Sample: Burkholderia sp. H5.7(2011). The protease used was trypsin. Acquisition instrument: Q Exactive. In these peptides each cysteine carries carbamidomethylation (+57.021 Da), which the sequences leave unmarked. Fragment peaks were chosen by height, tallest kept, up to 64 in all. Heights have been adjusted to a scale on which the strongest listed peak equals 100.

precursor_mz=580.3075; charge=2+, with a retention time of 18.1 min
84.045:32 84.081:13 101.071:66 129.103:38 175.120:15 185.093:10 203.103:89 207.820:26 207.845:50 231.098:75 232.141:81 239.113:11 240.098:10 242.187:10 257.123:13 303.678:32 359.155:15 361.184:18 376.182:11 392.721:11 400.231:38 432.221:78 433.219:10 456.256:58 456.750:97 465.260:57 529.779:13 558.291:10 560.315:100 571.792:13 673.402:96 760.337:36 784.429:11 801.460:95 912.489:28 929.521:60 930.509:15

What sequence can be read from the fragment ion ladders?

With a charge of 2+, the precursor at m/z 580.3075 amounts to 1158.600 Da as a neutral molecule.

y ladder from the C-terminus, baseline water + proton = 19.018:
y1 175.120: +156.102 = R
y2 232.141: +57.021 = G
y3 361.184: +129.043 = E
y4 432.221: +71.037 = A
y5 560.315: +128.094 = K
y6 673.402: +113.087 = L/I
y7 801.460: +128.058 = Q
y8 929.521: +128.061 = Q
End of the y ladder to MH+: 230.09 = a mass that would fit E + T

We read the b series from the N-terminus, starting from a proton (1.007):
b2 231.098: +230.091 = a mass that would fit E + T, or M + V
b3 359.155: +128.057 = Q

The steps fix [gap 230.091]QQLKAEGR, where a mass stands for residues that they leave open. Read L as L or I.

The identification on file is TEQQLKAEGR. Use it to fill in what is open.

TE accounts for the 230.091 gap (calc. 230.090).
Calculated mass 1158.599 Da; observed 1158.600 Da.

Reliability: 0.99
Ions assigned: 560.315 -> y5+, 456.750 -> y8-NH3++, 673.402 -> y6+, 801.460 -> y7+, 203.103 -> a2+, 232.141 -> y2+, 432.221 -> y4+, 231.098 -> b2+, 101.071 -> Q immonium, 929.521 -> y8+, 456.256 -> y8-H2O++, 465.260 -> y8++, 84.045 -> E-H2O immonium, 912.489 -> y8-NH3+, 361.184 -> y3+, 359.155 -> b3+, 175.120 -> y1+, 529.779 -> y9++, 257.123 -> internal QQ, 571.792 -> parent-NH3++, 84.081 -> K-NH3 immonium, 392.721 -> y7-NH3++, 784.429 -> y7-NH3+, 242.187 -> internal LK